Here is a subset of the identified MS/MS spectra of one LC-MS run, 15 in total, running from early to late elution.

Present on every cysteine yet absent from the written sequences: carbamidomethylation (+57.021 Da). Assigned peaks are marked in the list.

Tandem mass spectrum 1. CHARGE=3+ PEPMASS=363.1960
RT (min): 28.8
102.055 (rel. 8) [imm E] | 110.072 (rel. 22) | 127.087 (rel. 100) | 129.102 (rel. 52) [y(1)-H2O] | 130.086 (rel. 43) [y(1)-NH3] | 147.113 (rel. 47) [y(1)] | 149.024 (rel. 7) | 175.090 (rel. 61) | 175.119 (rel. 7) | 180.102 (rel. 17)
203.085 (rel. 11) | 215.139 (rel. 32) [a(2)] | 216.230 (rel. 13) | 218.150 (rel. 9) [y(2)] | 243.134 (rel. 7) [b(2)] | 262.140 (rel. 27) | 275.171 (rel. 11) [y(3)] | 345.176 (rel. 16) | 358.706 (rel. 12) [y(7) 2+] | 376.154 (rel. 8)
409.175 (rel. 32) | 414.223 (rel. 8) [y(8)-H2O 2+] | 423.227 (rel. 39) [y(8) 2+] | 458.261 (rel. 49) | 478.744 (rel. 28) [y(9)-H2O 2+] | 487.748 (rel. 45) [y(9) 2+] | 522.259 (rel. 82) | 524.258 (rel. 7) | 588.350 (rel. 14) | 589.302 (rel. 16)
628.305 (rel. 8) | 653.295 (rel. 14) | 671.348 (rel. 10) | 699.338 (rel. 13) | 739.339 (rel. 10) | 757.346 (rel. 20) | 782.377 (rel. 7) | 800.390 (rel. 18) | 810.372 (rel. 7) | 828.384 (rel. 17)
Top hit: LEEDRVAGAK - almost certain, 99%
Formula: C45H78N14O17 | Explained intensity: 36% | Backbone bonds with an ion: 6 of 9 | Source protein: N5-carboxyaminoimidazole ribonucleotide mutase (purE, B9L665) | Residues: 142-151 | Observed mass: 1086.566 Da

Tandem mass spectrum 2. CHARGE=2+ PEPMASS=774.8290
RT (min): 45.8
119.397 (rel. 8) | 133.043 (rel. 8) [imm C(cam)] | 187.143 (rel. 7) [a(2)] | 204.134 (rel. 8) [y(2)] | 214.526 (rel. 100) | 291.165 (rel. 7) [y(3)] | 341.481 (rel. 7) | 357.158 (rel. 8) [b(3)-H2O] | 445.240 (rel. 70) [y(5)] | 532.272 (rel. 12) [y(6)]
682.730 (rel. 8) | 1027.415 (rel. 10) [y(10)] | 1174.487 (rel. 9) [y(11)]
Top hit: ITCFNM(ox)M(ox)SSPGSGK - highly likely, 90%
Formula: C62H101N17O23S3 | Explained intensity: 53% | Backbone bonds with an ion: 6 of 13 | Source protein: Hydrogenase accessory protein HypB (hypB, B9L932) | Residues: 45-58 | Observed mass: 1547.643 Da

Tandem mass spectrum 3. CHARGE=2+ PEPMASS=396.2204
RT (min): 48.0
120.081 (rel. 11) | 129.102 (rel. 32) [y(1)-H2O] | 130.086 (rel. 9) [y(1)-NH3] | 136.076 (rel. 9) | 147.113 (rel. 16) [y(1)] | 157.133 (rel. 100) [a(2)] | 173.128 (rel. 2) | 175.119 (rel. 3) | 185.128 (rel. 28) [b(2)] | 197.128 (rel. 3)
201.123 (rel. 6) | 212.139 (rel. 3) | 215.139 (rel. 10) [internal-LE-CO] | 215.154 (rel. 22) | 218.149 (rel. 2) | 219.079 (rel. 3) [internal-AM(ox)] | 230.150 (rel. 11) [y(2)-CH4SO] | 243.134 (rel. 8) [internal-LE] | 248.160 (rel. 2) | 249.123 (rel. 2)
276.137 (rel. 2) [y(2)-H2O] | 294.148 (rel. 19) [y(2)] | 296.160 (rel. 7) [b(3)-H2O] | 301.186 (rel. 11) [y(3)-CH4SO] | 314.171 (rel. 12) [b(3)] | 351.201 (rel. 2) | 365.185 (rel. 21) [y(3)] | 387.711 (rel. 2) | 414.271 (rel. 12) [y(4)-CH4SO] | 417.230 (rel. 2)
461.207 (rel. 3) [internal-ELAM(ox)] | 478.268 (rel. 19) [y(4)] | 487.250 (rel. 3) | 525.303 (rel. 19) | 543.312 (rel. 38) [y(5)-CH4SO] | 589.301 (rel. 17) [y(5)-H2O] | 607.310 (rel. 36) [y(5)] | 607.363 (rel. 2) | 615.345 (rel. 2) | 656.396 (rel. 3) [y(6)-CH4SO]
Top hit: ALELAM(ox)K - almost certain, 99%
Formula: C34H62N8O11S | Explained intensity: 81% | Backbone bonds with an ion: 5 of 6 | Source protein: Protein RecA (recA, B9L7U2) | Residues: 8-14 | Observed mass: 790.426 Da

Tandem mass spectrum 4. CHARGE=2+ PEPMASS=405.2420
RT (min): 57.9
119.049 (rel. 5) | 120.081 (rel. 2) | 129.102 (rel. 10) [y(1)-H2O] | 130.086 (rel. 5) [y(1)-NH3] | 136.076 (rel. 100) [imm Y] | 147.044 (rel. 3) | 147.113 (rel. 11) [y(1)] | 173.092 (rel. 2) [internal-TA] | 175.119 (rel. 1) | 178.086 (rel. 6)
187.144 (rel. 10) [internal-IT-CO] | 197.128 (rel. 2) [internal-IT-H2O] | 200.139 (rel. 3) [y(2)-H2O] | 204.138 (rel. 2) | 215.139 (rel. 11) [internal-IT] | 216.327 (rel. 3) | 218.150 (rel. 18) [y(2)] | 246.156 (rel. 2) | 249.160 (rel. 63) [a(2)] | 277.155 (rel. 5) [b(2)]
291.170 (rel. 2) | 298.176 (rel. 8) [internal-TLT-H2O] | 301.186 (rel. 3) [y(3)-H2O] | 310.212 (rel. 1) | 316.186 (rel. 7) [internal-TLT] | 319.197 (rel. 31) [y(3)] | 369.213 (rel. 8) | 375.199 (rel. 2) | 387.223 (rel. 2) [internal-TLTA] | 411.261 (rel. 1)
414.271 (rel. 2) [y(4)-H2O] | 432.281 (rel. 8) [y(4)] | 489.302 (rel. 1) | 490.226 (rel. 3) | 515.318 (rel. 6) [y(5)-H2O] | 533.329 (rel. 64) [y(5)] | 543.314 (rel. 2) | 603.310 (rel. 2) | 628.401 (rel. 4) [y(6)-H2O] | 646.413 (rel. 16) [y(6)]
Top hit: YITLTAK - almost certain, 99%
Formula: C38H64N8O11 | Explained intensity: 90% | Backbone bonds with an ion: 6 of 6 | Source protein: Serine protease (NAMH_0044, B9L778) | Residues: 357-363 | Observed mass: 808.469 Da

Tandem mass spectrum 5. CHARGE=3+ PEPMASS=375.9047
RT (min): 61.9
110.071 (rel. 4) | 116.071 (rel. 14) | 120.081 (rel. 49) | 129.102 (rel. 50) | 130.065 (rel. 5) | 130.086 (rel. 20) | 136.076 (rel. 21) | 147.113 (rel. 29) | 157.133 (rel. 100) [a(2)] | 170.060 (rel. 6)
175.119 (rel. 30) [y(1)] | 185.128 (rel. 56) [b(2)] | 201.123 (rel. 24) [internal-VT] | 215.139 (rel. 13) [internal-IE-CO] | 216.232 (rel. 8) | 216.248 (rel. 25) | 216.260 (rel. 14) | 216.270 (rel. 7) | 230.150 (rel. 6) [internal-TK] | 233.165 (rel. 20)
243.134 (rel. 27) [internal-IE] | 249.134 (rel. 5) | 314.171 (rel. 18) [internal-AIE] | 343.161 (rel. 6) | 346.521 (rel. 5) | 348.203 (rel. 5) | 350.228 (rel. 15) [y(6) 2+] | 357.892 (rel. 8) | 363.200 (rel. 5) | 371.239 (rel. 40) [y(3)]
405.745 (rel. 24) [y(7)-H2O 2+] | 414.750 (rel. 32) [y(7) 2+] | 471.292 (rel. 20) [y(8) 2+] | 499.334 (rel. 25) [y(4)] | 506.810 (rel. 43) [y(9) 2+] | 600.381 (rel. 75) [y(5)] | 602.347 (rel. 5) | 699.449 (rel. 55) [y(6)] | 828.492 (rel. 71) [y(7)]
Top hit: IAIEVTKPVR - almost certain, 99%
Formula: C51H92N14O14 | Explained intensity: 68% | Backbone bonds with an ion: 8 of 9 | Source protein: NADP-dependent malic enzyme (NAMH_1202, B9LAD8) | Residues: 23-32 | Observed mass: 1124.692 Da

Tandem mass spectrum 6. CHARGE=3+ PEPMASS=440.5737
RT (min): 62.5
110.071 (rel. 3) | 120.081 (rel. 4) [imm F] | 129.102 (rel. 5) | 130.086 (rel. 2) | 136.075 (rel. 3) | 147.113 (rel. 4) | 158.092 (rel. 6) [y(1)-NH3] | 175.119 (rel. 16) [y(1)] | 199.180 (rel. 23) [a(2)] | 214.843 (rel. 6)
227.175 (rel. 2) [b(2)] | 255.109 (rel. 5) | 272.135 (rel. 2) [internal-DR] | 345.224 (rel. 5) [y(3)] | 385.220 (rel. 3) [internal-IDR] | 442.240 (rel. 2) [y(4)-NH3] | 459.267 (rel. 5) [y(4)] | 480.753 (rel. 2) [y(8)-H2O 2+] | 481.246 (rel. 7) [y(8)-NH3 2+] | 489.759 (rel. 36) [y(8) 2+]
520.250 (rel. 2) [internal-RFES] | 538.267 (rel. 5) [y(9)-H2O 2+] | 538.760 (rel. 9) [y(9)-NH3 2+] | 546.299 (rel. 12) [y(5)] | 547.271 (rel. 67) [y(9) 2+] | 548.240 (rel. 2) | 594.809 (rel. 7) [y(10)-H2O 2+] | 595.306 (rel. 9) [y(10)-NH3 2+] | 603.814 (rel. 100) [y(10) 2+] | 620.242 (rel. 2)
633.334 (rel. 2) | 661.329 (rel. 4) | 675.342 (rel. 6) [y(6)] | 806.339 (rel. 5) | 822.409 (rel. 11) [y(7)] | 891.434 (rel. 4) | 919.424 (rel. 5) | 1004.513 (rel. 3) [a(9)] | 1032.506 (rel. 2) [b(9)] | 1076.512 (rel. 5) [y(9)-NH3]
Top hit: IIDRFESNGLR - almost certain, 99%
Formula: C57H94N18O18 | Explained intensity: 87% | Backbone bonds with an ion: 10 of 10 | Source protein: Nucleoside diphosphate kinase (NAMH_0427, B9L891) | Residues: 21-31 | Observed mass: 1318.699 Da

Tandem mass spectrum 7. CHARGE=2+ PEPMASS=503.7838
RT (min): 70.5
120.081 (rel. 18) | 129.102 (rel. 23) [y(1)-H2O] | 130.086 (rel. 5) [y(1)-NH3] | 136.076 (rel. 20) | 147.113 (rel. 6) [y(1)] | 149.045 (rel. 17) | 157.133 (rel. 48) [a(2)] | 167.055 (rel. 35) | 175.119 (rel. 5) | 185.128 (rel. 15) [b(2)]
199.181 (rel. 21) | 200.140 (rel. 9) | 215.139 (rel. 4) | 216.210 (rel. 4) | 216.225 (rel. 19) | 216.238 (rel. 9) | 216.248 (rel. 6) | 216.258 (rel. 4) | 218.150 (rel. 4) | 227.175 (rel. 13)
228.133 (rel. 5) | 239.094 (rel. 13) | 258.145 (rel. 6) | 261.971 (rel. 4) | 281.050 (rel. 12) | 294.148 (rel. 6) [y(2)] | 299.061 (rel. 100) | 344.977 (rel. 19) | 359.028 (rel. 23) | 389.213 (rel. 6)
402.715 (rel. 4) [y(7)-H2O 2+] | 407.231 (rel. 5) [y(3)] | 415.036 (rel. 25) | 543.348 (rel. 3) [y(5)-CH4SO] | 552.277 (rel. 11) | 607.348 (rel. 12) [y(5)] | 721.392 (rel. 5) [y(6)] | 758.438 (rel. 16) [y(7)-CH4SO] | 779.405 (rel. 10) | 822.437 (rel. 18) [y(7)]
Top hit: ALTNSLLM(ox)K - almost certain, 99%
Formula: C43H79N11O14S | Explained intensity: 28% | Backbone bonds with an ion: 6 of 8 | Source protein: Arginine biosynthesis bifunctional protein ArgJ (argJ, B9L6H9) | Residues: 290-298 | Observed mass: 1005.553 Da

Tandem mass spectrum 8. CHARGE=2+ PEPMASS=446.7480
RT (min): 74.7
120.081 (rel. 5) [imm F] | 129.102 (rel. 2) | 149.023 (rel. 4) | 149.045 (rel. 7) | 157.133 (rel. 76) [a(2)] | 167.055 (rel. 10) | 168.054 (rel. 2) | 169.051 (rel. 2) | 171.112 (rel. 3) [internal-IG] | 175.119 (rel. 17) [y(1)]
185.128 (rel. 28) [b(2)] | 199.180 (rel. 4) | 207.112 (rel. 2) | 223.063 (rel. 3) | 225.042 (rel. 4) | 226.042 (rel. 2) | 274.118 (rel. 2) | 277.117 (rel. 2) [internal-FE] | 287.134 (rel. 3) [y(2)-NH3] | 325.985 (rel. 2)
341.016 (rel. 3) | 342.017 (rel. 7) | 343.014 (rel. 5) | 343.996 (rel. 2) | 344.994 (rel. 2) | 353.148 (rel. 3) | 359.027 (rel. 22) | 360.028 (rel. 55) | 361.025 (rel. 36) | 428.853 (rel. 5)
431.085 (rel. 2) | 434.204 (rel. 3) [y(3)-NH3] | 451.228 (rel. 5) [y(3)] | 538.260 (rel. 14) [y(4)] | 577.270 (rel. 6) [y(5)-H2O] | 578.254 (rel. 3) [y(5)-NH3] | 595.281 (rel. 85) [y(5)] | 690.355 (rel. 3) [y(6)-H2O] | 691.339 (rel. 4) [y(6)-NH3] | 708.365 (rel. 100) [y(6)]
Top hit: AIIGSFER - almost certain, 99%
Formula: C40H65N11O12 | Explained intensity: 65% | Backbone bonds with an ion: 5 of 7 | Source protein: Threonine--tRNA ligase (thrS, B9L5U7) | Residues: 488-495 | Observed mass: 891.481 Da

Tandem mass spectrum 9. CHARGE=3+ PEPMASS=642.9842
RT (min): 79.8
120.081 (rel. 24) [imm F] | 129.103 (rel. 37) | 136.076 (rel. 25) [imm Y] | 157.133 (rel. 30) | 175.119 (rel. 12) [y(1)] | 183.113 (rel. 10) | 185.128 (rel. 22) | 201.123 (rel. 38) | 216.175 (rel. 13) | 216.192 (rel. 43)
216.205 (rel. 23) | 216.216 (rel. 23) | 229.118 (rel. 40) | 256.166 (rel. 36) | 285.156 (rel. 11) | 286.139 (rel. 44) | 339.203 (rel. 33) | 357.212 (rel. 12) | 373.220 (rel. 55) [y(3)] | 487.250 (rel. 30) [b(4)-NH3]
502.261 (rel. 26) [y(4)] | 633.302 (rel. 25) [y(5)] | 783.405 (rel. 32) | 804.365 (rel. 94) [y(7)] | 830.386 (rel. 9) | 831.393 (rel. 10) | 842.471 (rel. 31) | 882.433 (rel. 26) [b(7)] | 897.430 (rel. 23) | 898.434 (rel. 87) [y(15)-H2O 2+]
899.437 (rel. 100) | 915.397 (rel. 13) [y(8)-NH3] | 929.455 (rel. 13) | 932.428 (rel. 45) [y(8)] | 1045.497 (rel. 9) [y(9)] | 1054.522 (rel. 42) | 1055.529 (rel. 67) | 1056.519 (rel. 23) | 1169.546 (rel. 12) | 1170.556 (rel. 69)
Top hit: IFKDNYTLQGNMEPTR - highly likely, 90%
Formula: C84H131N23O27S | Explained intensity: 36% | Backbone bonds with an ion: 7 of 15 | Source protein: Uroporphyrinogen decarboxylase (hemE, B9L8M1) | Residues: 271-286 | Observed mass: 1925.931 Da

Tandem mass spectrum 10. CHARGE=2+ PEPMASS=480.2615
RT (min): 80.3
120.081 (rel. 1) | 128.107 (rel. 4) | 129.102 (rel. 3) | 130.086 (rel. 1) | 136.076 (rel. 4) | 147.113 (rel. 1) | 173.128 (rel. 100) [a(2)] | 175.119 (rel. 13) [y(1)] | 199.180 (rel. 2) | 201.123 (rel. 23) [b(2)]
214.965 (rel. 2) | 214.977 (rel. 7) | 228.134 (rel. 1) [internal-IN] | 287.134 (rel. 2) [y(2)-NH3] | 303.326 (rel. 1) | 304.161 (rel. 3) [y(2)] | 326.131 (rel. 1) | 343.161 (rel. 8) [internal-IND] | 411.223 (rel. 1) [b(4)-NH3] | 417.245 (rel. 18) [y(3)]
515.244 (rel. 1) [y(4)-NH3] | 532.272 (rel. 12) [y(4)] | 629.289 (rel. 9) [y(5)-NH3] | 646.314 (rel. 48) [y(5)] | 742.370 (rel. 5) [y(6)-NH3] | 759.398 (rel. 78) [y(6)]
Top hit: SIINDIER - almost certain, 99%
Formula: C40H70N12O15 | Explained intensity: 92% | Backbone bonds with an ion: 6 of 7 | Source protein: Ribosome-recycling factor (frr, B9L7A2) | Residues: 72-79 | Observed mass: 958.508 Da

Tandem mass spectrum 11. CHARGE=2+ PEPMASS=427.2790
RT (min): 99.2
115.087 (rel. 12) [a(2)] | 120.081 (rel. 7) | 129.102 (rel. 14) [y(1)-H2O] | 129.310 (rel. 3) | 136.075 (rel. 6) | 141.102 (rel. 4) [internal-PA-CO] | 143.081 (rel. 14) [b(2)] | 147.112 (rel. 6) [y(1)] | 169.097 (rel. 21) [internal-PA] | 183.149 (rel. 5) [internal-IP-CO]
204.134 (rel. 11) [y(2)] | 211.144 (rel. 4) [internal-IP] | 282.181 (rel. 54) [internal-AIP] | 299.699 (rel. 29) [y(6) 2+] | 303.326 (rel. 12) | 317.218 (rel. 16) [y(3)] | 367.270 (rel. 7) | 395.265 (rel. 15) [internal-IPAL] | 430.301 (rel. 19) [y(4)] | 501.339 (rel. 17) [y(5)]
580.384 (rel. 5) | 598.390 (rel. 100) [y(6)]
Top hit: AAIPALLGK - almost certain, 99%
Formula: C40H72N10O10 | Explained intensity: 89% | Backbone bonds with an ion: 7 of 8 | Source protein: Aspartate aminotransferase (NAMH_0822, B9L9B7) | Residues: 276-284 | Observed mass: 852.543 Da

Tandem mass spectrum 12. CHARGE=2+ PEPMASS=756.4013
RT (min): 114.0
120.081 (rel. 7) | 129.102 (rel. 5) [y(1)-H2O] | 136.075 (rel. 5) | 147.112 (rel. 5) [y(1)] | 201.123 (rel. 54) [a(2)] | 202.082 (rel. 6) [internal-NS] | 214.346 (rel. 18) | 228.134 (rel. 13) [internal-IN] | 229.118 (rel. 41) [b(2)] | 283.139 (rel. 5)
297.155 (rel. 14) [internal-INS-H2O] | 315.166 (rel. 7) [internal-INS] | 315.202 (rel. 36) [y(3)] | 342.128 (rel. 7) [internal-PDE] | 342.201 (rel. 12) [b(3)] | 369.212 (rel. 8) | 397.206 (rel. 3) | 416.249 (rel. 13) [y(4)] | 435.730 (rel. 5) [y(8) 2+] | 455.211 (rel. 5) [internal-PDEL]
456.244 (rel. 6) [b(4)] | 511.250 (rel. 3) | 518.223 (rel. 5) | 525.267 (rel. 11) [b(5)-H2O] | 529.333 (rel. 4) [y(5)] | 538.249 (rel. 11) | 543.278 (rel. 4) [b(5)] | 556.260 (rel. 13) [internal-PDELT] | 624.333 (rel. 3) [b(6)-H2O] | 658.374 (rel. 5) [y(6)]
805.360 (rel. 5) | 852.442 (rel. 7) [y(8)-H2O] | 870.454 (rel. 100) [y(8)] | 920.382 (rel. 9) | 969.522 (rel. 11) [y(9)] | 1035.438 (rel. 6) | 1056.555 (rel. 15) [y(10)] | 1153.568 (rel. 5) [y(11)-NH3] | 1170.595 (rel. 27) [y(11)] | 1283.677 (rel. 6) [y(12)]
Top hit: DIINSVPDELTPAK - almost certain, 99%
Formula: C66H110N16O24 | Explained intensity: 84% | Backbone bonds with an ion: 10 of 13 | Source protein: Probable cytosol aminopeptidase (pepA, B9L9L3) | Residues: 143-156 | Observed mass: 1510.788 Da

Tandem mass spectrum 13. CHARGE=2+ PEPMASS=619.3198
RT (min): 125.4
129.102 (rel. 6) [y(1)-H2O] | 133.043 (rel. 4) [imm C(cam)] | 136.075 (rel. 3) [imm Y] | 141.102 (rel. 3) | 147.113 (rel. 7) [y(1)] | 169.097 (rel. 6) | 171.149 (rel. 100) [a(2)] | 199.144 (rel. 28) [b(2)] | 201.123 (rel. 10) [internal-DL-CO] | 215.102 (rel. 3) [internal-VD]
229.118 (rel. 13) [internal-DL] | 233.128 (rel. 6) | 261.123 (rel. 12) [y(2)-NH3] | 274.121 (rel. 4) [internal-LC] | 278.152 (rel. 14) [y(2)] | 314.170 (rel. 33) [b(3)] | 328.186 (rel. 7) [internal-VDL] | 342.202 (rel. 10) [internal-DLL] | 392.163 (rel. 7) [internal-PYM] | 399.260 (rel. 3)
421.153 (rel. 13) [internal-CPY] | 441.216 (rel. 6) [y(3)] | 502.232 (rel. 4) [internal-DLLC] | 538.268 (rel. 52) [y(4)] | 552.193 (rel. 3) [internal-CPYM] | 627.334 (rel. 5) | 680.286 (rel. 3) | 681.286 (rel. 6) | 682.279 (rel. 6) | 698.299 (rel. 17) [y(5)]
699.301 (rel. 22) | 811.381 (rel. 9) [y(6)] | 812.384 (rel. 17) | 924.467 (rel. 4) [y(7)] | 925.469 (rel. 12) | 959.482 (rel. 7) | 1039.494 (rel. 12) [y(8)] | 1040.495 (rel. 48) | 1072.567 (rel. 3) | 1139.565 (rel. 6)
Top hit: VVDLLCPYMK - almost certain, 99%
Formula: C56H92N12O15S2 | Explained intensity: 71% | Backbone bonds with an ion: 8 of 9 | Source protein: ATP synthase subunit beta (atpD, B9L7Y7) | Residues: 136-145 | Observed mass: 1236.625 Da

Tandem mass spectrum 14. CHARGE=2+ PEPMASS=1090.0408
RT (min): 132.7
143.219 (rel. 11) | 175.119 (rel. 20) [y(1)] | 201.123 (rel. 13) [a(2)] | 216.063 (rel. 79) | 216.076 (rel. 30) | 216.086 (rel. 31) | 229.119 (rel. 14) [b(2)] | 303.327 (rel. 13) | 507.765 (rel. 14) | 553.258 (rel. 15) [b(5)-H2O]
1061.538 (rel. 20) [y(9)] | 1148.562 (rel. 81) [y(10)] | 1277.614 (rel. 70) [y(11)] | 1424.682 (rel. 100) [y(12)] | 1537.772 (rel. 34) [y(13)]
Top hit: EVLNDALFESTNNEMVVVR - highly likely, 90%
Formula: C93H151N25O33S | Explained intensity: 67% | Backbone bonds with an ion: 7 of 18 | Source protein: GTP cyclohydrolase 1 (folE, B9L6X5) | Residues: 52-70 | Observed mass: 2178.067 Da

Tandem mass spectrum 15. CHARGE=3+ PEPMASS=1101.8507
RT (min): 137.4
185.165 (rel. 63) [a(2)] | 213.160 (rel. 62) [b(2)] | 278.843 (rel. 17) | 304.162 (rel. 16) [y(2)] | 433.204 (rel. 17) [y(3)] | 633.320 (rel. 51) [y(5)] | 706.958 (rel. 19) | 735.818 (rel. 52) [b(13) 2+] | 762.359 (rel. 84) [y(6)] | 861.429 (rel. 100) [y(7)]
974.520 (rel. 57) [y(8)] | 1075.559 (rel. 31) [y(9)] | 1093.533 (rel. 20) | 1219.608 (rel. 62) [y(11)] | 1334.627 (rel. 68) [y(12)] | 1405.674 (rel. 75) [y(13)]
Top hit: VIMQDCGTHEGIEVTDIADGSTLVESLEER - highly likely, 90%
Formula: C136H223N37O54S2 | Explained intensity: 93% | Backbone bonds with an ion: 12 of 29 | Source protein: DNA-directed RNA polymerase subunit beta' (rpoC, B9L7J7) | Residues: 789-818 | Observed mass: 3302.530 Da

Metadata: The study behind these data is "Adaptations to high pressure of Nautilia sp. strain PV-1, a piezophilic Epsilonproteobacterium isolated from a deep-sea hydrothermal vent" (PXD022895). Sampled organism(s): Nautilia sp. PV-1. Recorded for this sample: strain: PV-1; material: cells; genome: NZ_CP026530. Cleavage enzyme: trypsin. Which instrument? Q Exactive HF.